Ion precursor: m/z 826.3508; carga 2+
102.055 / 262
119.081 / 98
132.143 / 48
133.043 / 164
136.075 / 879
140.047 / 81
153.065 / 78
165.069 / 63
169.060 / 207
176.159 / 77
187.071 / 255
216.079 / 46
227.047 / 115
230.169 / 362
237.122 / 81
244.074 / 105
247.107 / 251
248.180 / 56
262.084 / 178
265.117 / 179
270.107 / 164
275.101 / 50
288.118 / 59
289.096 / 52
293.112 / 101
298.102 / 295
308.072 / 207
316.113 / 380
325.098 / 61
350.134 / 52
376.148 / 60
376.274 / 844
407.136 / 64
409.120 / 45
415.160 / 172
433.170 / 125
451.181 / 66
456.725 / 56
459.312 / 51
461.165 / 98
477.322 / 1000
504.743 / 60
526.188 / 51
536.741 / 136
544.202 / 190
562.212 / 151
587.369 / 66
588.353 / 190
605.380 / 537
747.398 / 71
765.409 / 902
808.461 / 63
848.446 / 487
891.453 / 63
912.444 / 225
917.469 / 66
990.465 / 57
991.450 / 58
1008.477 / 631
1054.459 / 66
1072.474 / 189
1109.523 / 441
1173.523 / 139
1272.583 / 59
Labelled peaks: {"y1": 376.27, "y2": 477.32, "y3": 605.38, "y4": 765.41, "y5": 912.44, "y5(2+)": 456.73, "y6": 1072.47, "y6(2+)": 536.74, "y7": 1173.52, "b2": 187.07, "b3": 316.11, "y2-H2O": 459.31, "y3-H2O": 587.37, "y3-NH3": 588.35, "y4-H2O": 747.40, "y5-CH4SO": 848.45, "y6-CH4SO": 1008.48, "y6-H2O": 1054.46, "y6-CH4SO(2+)": 504.74, "y7-CH4SO": 1109.52, "y8-CH4SO": 1272.58, "b2-H2O": 169.06, "b3-H2O": 298.10, "b4-H2O": 461.17, "b5-H2O": 562.21, "a1": 102.06, "a3": 288.12, "internal-YT-CO": 237.12, "internal-TC[Carbamidomethyl]-H2O": 244.07, "internal-YT-H2O": 247.11, "internal-TC[Carbamidomethyl]": 262.08, "internal-YT": 265.12, "internal-EY-H2O": 275.10, "internal-C[Carbamidomethyl]Q": 289.10, "internal-EY": 293.11, "internal-C[Carbamidomethyl]M[Oxidation]": 308.07, "internal-GEY": 350.13, "internal-TC[Carbamidomethyl]M[Oxidation]": 409.12, "internal-GEYT": 451.18, "immonium C(cam)": 133.04, "immonium Y": 136.08, "whole tag": 230.17}
Likeliest peptide: EGEYTC[Carbamidomethyl]M[Oxidation]C[Carbamidomethyl]QTK[TMT6plex] (confidence 0.99)
Modifications: carbamidomethylation on C6, oxidation on M7, carbamidomethylation on C8 and a TMT 6/10/11-plex tag on K11 | Matched intensity: 85% | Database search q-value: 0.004 | Source protein: Kazal-like domain-containing protein (NEMVEDRAFT_v1g205537, A7S1Y8) | Observed mass: 1650.687 Da | Order not fixed by the main ion series: E1-G2

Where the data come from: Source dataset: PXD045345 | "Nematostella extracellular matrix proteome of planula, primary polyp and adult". Species sampled: Nematostella vectensis. Recorded for this sample: material: decellularized mesoglea (extracellular matrix). Peptides were generated by digestion with trypsin. Instrument for these spectra: Q Exactive.